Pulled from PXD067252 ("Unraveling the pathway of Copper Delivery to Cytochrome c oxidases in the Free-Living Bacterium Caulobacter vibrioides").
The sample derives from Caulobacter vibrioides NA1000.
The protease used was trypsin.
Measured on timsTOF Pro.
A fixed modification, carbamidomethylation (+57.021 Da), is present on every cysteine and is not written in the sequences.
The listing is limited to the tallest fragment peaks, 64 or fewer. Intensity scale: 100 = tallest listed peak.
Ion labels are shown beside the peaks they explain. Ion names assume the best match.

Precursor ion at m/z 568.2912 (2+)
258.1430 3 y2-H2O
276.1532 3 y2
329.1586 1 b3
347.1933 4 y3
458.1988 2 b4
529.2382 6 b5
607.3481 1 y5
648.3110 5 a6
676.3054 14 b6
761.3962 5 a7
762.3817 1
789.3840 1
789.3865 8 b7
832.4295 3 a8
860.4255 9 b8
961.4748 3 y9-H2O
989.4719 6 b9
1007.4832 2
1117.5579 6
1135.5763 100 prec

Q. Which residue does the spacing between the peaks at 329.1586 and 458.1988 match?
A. Gap: 129.0402 | Match: glutamate (E) | Residue mass: 129.0426

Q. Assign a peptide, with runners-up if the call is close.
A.
1. RGDEAFLAEK 0.99